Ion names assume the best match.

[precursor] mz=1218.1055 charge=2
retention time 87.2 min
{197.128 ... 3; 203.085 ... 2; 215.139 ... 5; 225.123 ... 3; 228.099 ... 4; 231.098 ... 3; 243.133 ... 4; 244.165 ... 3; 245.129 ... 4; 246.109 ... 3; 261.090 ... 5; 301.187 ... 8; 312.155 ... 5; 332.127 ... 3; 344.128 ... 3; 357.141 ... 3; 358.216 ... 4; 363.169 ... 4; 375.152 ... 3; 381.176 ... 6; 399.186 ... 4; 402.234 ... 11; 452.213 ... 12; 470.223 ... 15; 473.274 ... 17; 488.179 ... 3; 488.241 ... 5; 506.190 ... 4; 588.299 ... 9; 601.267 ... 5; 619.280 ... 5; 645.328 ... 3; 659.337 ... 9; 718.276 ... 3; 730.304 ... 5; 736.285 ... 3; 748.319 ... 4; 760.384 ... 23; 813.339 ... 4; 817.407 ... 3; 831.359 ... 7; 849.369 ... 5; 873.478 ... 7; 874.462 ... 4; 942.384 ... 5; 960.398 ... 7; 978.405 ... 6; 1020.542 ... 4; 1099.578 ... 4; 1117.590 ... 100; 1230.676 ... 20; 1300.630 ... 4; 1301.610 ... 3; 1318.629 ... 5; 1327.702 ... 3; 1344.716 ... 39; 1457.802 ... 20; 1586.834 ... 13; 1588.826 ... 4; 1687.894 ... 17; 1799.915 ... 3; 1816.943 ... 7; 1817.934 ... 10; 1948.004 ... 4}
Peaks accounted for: [(244.165, "y2 +PK"), (301.187, "y3 +G"), (402.234, "y4 +T"), (473.274, "y5 +A"), (588.299, "y6 +D"), (659.337, "y7 +A"), (760.384, "y8 +T"), (873.478, "y9 +I"), (1020.542, "y10 +F"), (1117.590, "y11 +P"), (1230.676, "y12 +L"), (1344.716, "y13 +N"), (1457.802, "y14 +I"), (1586.834, "y15 +E"), (1687.894, "y16 +T"), (1816.943, "y17 +E"), (1948.004, "y18 +M"), (243.133, "b2 +EL"), (488.241, "b5 +SSA"), (619.280, "b6 +M"), (748.319, "b7 +E"), (849.369, "b8 +T"), (978.405, "b9 +E"), (1318.629, "b12 +INL"), (1099.578, "y11-H2O"), (1327.702, "y13-NH3"), (1799.915, "y17-NH3"), (225.123, "b2-H2O"), (312.155, "b3-H2O"), (399.186, "b4-H2O"), (470.223, "b5-H2O"), (601.267, "b6-H2O"), (730.304, "b7-H2O"), (831.359, "b8-H2O"), (960.398, "b9-H2O"), (1301.610, "b12-NH3"), (215.139, "a2"), (203.085, "int AM"), (228.099, "int SSA-H2O"), (231.098, "int ET"), (245.129, "int PF"), (246.109, "int SSA"), (261.090, "int ME"), (332.127, "int AME"), (358.216, "int LPF"), (645.328, "int PFITAD"), (1817.934, "y17 iso1")]
Possible identities:
  ELSSAMETEINLPFITADATGPK | 0.99
Elemental formula: C106H171N25O38S | Calculated mass: 2434.1938 Da | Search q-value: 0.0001 | Protein: Chaperone protein DnaK (dnaK, P55994) | Position in protein: 266-288 | Precursor neutral mass: 2434.196 Da | Order not shown by the fragments: E1-L2, S3-A5, P22-K23

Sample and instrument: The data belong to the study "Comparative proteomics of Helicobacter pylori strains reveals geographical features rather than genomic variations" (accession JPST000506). Recorded for this sample: organism: Helicobacter pylori. Enzyme: trypsin.